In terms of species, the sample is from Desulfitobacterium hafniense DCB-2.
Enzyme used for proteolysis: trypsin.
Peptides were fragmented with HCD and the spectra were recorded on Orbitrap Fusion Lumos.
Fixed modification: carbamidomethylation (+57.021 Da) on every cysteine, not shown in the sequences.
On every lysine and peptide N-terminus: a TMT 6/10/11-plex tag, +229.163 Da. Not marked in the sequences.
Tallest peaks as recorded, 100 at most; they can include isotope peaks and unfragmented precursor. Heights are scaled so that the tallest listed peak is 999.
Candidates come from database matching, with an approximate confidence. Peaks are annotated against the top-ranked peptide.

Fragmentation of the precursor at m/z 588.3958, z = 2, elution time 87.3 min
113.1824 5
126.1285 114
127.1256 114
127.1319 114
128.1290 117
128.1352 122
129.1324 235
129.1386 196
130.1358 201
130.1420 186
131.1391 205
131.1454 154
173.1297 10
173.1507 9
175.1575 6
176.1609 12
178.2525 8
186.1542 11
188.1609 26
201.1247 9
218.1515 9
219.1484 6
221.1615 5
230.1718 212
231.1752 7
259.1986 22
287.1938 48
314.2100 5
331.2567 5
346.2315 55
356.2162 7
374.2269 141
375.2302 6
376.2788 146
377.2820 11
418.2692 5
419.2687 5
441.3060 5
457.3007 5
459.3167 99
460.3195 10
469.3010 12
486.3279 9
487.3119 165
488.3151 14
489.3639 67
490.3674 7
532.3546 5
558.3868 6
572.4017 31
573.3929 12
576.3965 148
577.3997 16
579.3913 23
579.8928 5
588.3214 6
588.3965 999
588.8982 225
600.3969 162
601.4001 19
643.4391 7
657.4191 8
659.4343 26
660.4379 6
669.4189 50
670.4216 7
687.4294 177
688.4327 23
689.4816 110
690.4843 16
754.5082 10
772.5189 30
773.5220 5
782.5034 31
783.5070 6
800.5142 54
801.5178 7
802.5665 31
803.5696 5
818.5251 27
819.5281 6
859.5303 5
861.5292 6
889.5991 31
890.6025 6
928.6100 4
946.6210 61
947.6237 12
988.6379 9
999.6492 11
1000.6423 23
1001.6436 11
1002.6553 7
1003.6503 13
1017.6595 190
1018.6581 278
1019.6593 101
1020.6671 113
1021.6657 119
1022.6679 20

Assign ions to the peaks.
126.1285 [reporter ion], 127.1256 [reporter ion], 127.1319 [reporter ion], 128.1290 [reporter ion], 128.1352 [reporter ion], 129.1324 [reporter ion], 129.1386 [reporter ion], 130.1358 [reporter ion], 130.1420 [reporter ion], 131.1391 [reporter ion], 131.1454 [reporter ion], 173.1297 [int SI-28], 201.1247 [int SI], 230.1718 [intact tag], 231.1752 [intact tag+i], 259.1986 [a1], 287.1938 [b1], 314.2100 [int SIL], 346.2315 [a2], 356.2162 [b2-18], 374.2269 [b2], 375.2302 [b2+i], 376.2788 [y1], 377.2820 [y1+i], 459.3167 [a3], 460.3195 [a3+i], 469.3010 [b3-18], 487.3119 [b3], 488.3151 [b3+i], 489.3639 [y2], 490.3674 [y2+i], 558.3868 [y3-18], 572.4017 [a4], 576.3965 [y3], 577.3997 [y3+i], 579.3913 [parent-18(2+)], 579.8928 [parent-18(2+)+i], 588.3965 [parent(2+)], 588.8982 [parent(2+)+i], 600.3969 [b4], 601.4001 [b4+i], 659.4343 [a5], 660.4379 [a5+i], 669.4189 [b5-18], 670.4216 [b5-18+i], 687.4294 [b5], 688.4327 [b5+i], 689.4816 [y4], 690.4843 [y4+i], 772.5189 [a6], 773.5220 [a6+i], 782.5034 [b6-18], 783.5070 [b6-18+i], 800.5142 [b6], 801.5178 [b6+i], 802.5665 [y5], 803.5696 [y5+i], 889.5991 [y6], 890.6025 [y6+i]

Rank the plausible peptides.
1) GSILSIK (confidence 0.99)

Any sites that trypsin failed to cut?
The peptide contains none.

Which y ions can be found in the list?
y1, y2, y3, y4, y5 and y6.

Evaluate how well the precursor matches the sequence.
The expected m/z is 588.3918, making the error +6.7 ppm.